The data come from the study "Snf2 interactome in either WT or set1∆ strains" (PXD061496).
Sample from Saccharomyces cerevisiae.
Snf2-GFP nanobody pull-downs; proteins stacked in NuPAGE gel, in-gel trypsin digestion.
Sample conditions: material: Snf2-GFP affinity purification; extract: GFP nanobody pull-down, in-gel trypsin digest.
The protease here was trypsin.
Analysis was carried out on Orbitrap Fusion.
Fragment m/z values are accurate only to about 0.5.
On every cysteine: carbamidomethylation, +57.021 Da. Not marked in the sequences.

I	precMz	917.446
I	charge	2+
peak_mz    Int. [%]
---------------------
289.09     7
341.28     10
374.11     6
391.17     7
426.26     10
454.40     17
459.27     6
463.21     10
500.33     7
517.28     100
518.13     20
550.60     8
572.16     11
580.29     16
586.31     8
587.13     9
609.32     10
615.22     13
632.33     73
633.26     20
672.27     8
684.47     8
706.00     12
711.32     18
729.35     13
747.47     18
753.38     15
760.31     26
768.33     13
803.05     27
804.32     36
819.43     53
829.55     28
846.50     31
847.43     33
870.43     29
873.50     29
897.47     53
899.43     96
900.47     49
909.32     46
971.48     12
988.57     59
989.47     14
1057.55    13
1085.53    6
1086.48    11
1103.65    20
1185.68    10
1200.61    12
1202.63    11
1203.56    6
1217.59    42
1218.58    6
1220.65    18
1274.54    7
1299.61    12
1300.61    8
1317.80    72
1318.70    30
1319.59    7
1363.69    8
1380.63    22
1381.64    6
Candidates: {"LLNLYNDNNKN[Deamidated]NNNR": 0.90}
Modifications: deamidation on N11; Molecular formula: C75H120N26O28; Explained intensity: 59%; Backbone bonds with an ion: 10 of 14; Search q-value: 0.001; Taxon: Saccharomyces cerevisiae; Precursor neutral mass: 1832.877 Da
Peaks accounted for:
mz,ion
289.09,y2
341.28,b3
426.26,a4
454.40,b4
500.33,y4-NH3
517.28,y4
518.13,y4+i
609.32,y10(2+)
615.22,y5-NH3
632.33,y5
633.26,y5+i
747.47,y12(2+)
760.31,y6
804.32,y13(2+)
829.55,b7-NH3
846.50,b7
909.32,precursor-NH3(2+)
971.48,y8-NH3
988.57,y8
989.47,y8+i
1057.55,b9-NH3
1085.53,y9-H2O
1086.48,y9-NH3
1103.65,y9
1185.68,b10-NH3
1200.61,y10-NH3
1202.63,b10
1203.56,b10+i
1217.59,y10
1218.58,y10+i
1299.61,b11-H2O
1317.80,b11
1318.70,b11+i
1363.69,y11-NH3
1380.63,y11
1381.64,y11+i